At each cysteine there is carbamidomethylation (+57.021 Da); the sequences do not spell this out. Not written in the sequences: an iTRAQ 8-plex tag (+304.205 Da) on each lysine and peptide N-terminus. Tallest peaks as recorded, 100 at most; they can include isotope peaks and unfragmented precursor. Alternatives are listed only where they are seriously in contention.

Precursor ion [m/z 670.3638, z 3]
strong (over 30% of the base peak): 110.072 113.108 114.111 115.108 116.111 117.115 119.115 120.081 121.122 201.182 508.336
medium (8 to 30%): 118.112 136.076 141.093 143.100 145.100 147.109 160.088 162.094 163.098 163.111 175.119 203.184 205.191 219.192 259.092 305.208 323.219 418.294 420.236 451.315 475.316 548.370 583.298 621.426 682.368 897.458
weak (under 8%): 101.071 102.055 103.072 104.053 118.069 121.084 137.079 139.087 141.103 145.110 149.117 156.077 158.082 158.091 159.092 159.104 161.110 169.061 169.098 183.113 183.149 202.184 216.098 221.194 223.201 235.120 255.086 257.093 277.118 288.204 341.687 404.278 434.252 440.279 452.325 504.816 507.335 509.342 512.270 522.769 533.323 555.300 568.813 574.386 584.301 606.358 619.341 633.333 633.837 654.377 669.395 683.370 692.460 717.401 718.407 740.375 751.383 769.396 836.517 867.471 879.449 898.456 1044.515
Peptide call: DYVSQFEGSALGK (confidence 99%)
Mods: only the fixed ones
Calculated mass: 2008.0727 Da
Precursor mass error: -1.5 ppm
Bonds covered: 11 of 12
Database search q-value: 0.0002
Source protein: Apolipoprotein A-I (APOA1, P02647)
Residues: 52-64
Organism: Homo sapiens
Peak identities: 101.071 is immonium Q, 102.055 is immonium E, 113.108 is tag reporter, 114.111 is tag reporter, 115.108 is tag reporter, 116.111 is tag reporter, 117.115 is tag reporter, 118.112 is tag reporter, 119.115 is tag reporter, 121.122 is tag reporter, 136.076 is immonium Y, 137.079 is immonium Y 13C, 216.098 is internal GSA, 305.208 is cleaved tag, 420.236 is b1, 451.315 is y1, 508.336 is y2, 509.342 is y2 13C, 555.300 is a2, 583.298 is b2, 584.301 is b2 13C, 621.426 is y3, 654.377 is a3, 682.368 is b3, 683.370 is b3 13C, 692.460 is y4, 751.383 is b4-H2O, 769.396 is b4, 836.517 is y6, 879.449 is b5-H2O, 897.458 is b5, 898.456 is b5 13C, 1044.515 is b6

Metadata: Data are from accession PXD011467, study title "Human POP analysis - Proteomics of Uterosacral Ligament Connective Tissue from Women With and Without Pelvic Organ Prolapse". The sample derives from Homo sapiens. Experimental condition: material: uterosacral ligament connective tissue. Cleavage enzyme: trypsin. Data were collected on Q Exactive.